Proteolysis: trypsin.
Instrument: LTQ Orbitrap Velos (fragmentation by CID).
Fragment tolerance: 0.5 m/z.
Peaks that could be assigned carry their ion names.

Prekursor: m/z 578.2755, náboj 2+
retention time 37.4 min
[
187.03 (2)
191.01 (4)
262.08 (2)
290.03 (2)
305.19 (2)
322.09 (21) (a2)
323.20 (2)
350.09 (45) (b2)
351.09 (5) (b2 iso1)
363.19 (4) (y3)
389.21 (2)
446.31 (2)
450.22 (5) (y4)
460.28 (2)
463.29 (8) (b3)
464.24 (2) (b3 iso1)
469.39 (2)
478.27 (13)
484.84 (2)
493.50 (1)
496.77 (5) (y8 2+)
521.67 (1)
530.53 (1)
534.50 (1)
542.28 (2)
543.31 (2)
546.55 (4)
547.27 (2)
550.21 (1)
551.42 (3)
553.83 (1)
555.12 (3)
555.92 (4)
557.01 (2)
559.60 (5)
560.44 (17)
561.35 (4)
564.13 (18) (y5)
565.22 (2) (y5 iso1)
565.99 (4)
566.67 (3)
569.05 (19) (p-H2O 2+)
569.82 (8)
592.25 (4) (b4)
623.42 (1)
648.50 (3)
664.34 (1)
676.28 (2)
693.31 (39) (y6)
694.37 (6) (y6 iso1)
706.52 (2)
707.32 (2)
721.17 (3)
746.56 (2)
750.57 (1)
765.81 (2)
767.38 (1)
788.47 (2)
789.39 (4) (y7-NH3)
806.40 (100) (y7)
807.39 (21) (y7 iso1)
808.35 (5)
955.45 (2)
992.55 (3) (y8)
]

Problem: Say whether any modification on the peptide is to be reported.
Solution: No, there is none to report.

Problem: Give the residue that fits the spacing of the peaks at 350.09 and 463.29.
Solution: Spacing 113.20 -> leucine or isoleucine (L/I), residue mass 113.08.

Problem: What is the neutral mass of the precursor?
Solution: The calculation (m/z − 1.00728) × 2 returns 1154.536 Da.

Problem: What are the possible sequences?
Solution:
#1 YWIENSTSR: very high

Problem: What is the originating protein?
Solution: Phosphate ABC transporter substrate-binding protein PstS family protein (pstS, A0A558GDQ5), residues 311 to 319; it is shared, with other genes numbering 1.

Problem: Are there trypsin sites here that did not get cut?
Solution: No, none.

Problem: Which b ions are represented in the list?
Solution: b2, b3 and b4.